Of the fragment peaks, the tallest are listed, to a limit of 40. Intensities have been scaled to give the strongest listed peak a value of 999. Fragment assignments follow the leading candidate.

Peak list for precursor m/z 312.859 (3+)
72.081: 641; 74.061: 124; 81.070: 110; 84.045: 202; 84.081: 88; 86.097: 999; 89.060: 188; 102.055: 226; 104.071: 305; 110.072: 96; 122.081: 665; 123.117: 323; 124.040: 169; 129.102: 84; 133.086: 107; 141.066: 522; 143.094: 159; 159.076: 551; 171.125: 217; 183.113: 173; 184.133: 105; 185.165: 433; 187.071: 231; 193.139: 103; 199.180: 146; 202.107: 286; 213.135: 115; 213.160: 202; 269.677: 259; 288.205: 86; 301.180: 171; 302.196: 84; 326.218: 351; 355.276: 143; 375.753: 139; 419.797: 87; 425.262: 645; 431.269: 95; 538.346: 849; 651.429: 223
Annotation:
imm V: 72.081
imm E-H2O: 84.045
imm L/I: 86.097
imm E: 102.055
imm H: 110.072
a2: 159.076
int VL-CO: 185.165
b2: 187.071
y3^2: 213.135
int VL: 213.160
y4^2: 269.677
y2: 288.205
y5^2: 326.218
y6^2: 375.753
y3: 425.262
y7-H2O^2: 431.269
y4: 538.346
y5: 651.429
Rank 1: GEVLLHRL - 99%
Modifications: none; Formula: C42H73N13O11; Bond coverage: 5 of 7; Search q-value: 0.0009; Source protein: Anaphase-promoting complex subunit 4 (ANAPC4, Q9UJX5); Species: Homo sapiens; Neutral mass: 935.555 Da

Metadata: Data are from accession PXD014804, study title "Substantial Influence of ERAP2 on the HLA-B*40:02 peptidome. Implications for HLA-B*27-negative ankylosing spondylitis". The sample is from Homo sapiens. Sample details: strain: HMy2.C1R transfected with HLA-B*40:02; material: B lymphoblastoid cells; extract: HLA class I-bound peptides (W6/32 immunoaffinity, acid elution). Protease digestion: not performed. Setup: Q Exactive, HCD.